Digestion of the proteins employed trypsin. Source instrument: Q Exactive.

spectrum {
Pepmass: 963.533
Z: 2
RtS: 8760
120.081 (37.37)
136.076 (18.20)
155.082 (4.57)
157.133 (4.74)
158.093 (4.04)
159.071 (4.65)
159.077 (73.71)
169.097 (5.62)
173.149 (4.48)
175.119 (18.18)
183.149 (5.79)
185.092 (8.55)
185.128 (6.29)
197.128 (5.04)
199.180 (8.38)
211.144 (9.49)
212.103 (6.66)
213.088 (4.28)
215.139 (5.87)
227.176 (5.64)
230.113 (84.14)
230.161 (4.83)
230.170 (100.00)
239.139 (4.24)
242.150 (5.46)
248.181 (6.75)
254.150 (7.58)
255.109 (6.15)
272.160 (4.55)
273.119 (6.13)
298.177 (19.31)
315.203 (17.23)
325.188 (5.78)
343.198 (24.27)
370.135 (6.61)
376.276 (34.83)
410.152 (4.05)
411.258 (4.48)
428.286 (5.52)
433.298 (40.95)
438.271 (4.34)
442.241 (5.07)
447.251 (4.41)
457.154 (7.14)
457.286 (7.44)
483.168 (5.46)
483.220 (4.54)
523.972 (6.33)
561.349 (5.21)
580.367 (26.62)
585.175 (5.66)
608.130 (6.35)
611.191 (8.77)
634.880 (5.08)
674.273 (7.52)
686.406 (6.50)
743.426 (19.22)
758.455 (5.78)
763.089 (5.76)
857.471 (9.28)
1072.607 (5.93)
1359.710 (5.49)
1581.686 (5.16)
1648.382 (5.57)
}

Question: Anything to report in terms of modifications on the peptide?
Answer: Yes. Reportable: a TMT 6/10/11-plex tag on K16.

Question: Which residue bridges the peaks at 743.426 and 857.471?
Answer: A gap of 114.045 fits asparagine (N), residue mass 114.043.

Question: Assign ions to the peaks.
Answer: 120.08 -> imm. F, 136.08 -> imm. Y, 157.13 -> int AL-CO, 159.08 -> b2, 185.13 -> int AL, 197.13 -> int TL-H2O, 199.18 -> int LL-CO, 212.10 -> b3-H2O, 215.14 -> int TL, 227.18 -> int LL, 230.11 -> b3, 230.17 -> cleaved tag, 242.15 -> int GAL, 255.11 -> int GNT-H2O, 273.12 -> int GNT, 315.20 -> a4, 325.19 -> b4-H2O, 343.20 -> b4, 376.28 -> y1, 433.30 -> y2, 438.27 -> b5-H2O, 580.37 -> y3, 743.43 -> y4, 857.47 -> y5

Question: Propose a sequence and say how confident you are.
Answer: TGALLLDGNTLNYFGK[TMT6plex]
Match probability: 0.99

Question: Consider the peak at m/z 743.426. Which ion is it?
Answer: You are looking at y4 at m/z 743.426, which corresponds to the last 4 residues (YFGK), charge 1+.

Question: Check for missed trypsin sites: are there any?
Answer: None.

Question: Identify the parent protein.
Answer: Chlorophyll a-b binding protein CP26, chloroplastic (LHCB5, Q9XF89), residues 150 to 165 (shared; other genes: 2).

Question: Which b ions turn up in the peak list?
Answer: b2, b3 and b4.